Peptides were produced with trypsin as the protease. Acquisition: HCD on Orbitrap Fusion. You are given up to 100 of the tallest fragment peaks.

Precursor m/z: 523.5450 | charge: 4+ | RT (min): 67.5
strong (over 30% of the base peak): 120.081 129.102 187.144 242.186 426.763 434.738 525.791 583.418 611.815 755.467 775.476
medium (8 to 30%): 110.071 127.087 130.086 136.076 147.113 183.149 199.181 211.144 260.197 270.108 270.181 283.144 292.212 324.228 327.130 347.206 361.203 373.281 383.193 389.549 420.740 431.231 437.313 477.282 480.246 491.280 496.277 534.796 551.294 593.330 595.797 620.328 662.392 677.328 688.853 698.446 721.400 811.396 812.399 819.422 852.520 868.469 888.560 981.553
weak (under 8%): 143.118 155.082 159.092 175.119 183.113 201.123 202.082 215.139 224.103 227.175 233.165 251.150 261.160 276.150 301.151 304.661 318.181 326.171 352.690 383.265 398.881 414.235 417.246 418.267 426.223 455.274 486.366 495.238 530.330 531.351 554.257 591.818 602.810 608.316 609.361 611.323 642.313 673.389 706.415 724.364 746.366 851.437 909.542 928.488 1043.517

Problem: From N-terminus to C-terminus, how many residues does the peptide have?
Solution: 20 residues in total.

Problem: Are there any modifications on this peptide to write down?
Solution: Negative.

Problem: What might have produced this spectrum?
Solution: KGDIHGLFLSNGPGDPLILK
Probability: 99%
Could also be: n/a

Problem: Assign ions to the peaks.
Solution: 110.071 is imm(H), 120.081 is imm(F), 127.087 is internal GP-CO, 129.102 is y1-H2O+, 130.086 is y1-NH3+, 147.113 is y1+, 155.082 is internal GP, 183.113 is internal LS-H2O, 183.149 is internal PL-CO, 187.144 is y3++, 199.181 is internal LI-CO, 201.123 is internal LS, 202.082 is internal SN, 211.144 is internal PL, 227.175 is internal LI, 233.165 is internal LF-CO, 242.186 is y2-H2O+, 251.150 is internal IH, 260.197 is y2+, 261.160 is internal LF, 270.108 is internal PGD, 276.150 is b5++, 292.212 is y5++, 301.151 is b3+, 304.661 is b6++, 318.181 is internal GLF, 324.228 is internal PLI, 326.171 is internal DPL, 327.130 is internal GPGD, 352.690 is b7-NH3++, 361.203 is b7++, 373.281 is y3+, 383.193 is internal GDPL, 414.235 is b4+, 426.223 is b8-NH3++, 426.763 is y8++, 434.738 is b8++, 437.313 is internal PLIL, 455.274 is y9++, 480.246 is internal PGDPL, 486.366 is y4+, 491.280 is b9++, 525.791 is b10-H2O++, 534.796 is b10++, 551.294 is b5+, 583.418 is y5+, 591.818 is b11++, 593.330 is internal PGDPLI, 608.316 is b6+, 611.323 is b18+++, 611.815 is b12-NH3++, 620.328 is b12++, 688.853 is b14-NH3++, 698.446 is y6+, 721.400 is b7+, 746.366 is b15-NH3++, 755.467 is y7+, 851.437 is b8-NH3+, 852.520 is y8+, 868.469 is b8+, 909.542 is y9+, 981.553 is b9+

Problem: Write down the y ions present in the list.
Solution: y1, y2, y3, y4, y5, y6, y7, y8 and y9.

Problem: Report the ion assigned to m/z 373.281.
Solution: The signal at m/z 373.281 is annotated y3+: the last 3 residues (ILK), charge 1+.